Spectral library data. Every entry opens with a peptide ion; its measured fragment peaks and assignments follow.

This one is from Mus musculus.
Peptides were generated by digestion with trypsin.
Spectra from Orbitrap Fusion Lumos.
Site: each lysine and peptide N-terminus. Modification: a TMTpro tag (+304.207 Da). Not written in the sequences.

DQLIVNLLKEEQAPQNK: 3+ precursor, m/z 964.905
BEGIN PEAKS
110.071; 12
120.081; 10
151.608; 7
161.489; 7
175.118; 18
178.297; 9
178.507; 7
183.149; 10
189.980; 8
230.170; 54
232.176; 12
265.761; 8
281.937; 8
305.214; 43 (cleaved tag)
309.458; 9
319.194; 32
323.225; 13
336.218; 9
362.199; 12
388.288; 26
392.319; 8
420.242; 44 (b1)
433.275; 13
447.251; 24
451.319; 65 (y1)
454.289; 10
465.299; 14
504.309; 11
508.304; 12
520.304; 11 (a2)
548.300; 26 (b2)
565.363; 30 (y2)
608.922; 9
628.363; 9
641.476; 11
648.356; 14
661.383; 57 (b3)
695.684; 10
706.435; 12
726.448; 12
774.467; 47 (b4)
778.395; 22
790.474; 100 (y4)
840.983; 11
861.507; 21 (y5)
873.537; 14 (b5)
874.542; 31
952.575; 12 (b11^2+)
959.560; 16
961.542; 12
987.580; 24 (b6)
989.574; 12 (y6)
1052.621; 20
1100.661; 24 (b7)
1118.596; 11
1136.517; 22
1247.652; 11 (y8)
1258.729; 11
1384.807; 13
1646.044; 17 (b9)
1774.961; 11
2032.174; 15 (b12)
2732.573; 11
2737.568; 13
END PEAKS
Probability correct: 99%

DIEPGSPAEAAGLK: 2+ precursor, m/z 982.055
BEGIN PEAKS
110.071; 3
119.982; 3
138.922; 3
160.079; 4
167.777; 3
174.073; 4
202.083; 4
219.032; 4
219.869; 4
222.611; 4
230.170; 22
233.180; 9
239.481; 4
260.638; 5
305.214; 21 (cleaved tag)
323.996; 5
339.368; 4
353.065; 4
359.203; 9
369.178; 7 (int. PAEA)
388.289; 5
418.301; 7
420.242; 73 (b1)
451.320; 50 (y1)
533.325; 23 (b2)
539.247; 7 (int. PGSPAE)
564.403; 13 (y2)
570.191; 5
621.424; 37 (y3)
634.373; 14 (a3)
662.368; 100 (b3)
681.320; 6
690.415; 6
692.464; 22 (y4)
763.500; 22 (y5)
816.441; 9 (b5)
850.599; 6
875.481; 7 (a6)
885.467; 15 (b6-H2O)
892.541; 10 (y6)
903.479; 23 (b6)
966.602; 5
1014.561; 6
1060.634; 39 (y8)
1071.564; 7 (b8)
1146.613; 10
1200.607; 14 (b9)
1271.640; 8 (b10)
1283.720; 8 (y11-H2O)
1301.739; 44 (y11)
1342.684; 6 (b11)
1350.692; 7
1722.877; 26
1726.892; 17
1740.470; 6
1786.888; 12
1802.956; 9
1805.966; 7
1899.008; 9
END PEAKS
Probability correct: 99%

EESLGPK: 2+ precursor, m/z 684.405
BEGIN PEAKS
110.071; 17
141.102; 6
173.149; 7
175.117; 17
178.166; 4
183.055; 7
195.112; 8
230.170; 66
232.140; 4
296.160; 5
305.214; 57 (cleaved tag)
323.225; 6
359.028; 5
376.230; 5
388.287; 32
406.262; 11 (a1)
434.257; 48 (b1)
451.319; 36 (y1)
461.304; 19
489.299; 7
502.366; 5
506.282; 4
508.342; 6
530.363; 7 (y2-H2O)
535.304; 11 (a2)
548.372; 92 (y2)
563.299; 43 (b2)
573.672; 5
584.388; 21
590.347; 4
603.336; 9
605.393; 100 (y3)
618.341; 15
622.336; 12 (a3)
632.320; 11 (b3-H2O)
650.330; 69 (b3)
666.396; 27
700.387; 17
718.477; 24 (y4)
719.389; 14
735.419; 26 (a4)
745.406; 15 (b4-H2O)
763.414; 53 (b4)
797.439; 13
804.405; 6
805.508; 28 (y5)
820.436; 61 (b5)
830.421; 5
848.430; 28
860.006; 7
894.492; 42
916.536; 5 (y6-H2O)
934.548; 18 (y6)
935.501; 6
945.481; 6
1016.518; 6
1063.593; 16
1135.630; 5
1138.638; 17
1182.661; 4
1189.649; 10
1192.667; 5
1206.664; 38
1349.793; 6
END PEAKS
Probability correct: 99%

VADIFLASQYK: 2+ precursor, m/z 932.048
BEGIN PEAKS
112.889; 4
113.464; 4
115.800; 4
118.787; 4
120.081; 5 (imm(F))
123.824; 4
136.125; 5
136.659; 4
175.119; 9
228.078; 5
230.170; 37
232.176; 10
271.835; 5
305.214; 35 (cleaved tag)
306.454; 7
319.193; 12
347.065; 7
376.288; 29 (a1)
388.287; 7
404.283; 66 (b1)
451.320; 43 (y1)
475.320; 13 (b2)
590.347; 100 (b3)
614.384; 27 (y2)
703.431; 48 (b4)
725.416; 7 (y3-NH3)
742.445; 19 (y3)
765.430; 10
829.474; 42 (y4)
850.500; 54 (b5)
878.511; 8
900.511; 36 (y5)
963.583; 37 (b6)
1013.595; 15 (y6)
1024.590; 7
1034.620; 26 (b7)
1121.641; 7
1160.658; 23 (y7)
1203.700; 6
1274.751; 11
1282.679; 8
1388.754; 7
1459.795; 8
1702.951; 21
1705.965; 18
END PEAKS
Probability correct: 99%